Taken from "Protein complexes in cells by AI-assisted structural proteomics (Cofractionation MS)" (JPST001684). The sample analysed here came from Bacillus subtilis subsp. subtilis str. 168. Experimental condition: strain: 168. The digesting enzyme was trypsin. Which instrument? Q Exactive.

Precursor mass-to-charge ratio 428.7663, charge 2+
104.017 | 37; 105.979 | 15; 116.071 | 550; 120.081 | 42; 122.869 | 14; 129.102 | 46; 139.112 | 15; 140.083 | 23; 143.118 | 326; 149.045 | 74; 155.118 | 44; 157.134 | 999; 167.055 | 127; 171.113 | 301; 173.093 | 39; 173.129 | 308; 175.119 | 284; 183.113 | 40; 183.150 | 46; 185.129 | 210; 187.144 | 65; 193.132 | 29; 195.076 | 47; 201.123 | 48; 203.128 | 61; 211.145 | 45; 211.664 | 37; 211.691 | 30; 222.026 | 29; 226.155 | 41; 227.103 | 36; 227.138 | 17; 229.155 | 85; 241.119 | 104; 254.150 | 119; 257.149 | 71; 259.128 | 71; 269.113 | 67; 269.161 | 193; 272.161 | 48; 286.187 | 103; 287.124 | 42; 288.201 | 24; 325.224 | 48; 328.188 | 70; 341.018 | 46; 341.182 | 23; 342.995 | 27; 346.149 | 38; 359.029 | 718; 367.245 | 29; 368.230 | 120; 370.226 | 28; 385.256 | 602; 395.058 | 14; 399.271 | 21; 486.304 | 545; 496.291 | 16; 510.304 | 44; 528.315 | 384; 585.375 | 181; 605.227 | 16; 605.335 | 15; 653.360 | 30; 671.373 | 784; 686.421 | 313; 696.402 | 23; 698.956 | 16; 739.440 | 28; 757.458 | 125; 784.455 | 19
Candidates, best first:
#1 VATVSLPR[Methyl] | 40%
Neutral mass: 855.518 Da
Marked peaks: a2 143.12 | b2 171.11 | b3-H2O 254.15 | y2-NH3 269.16 | b3 272.16 | y2 286.19 | y7-H2O²⁺ 370.23 | y3 399.27 | y4 486.30 | y5 585.38 | y6 686.42 | y7-H2O 739.44 | y7 757.46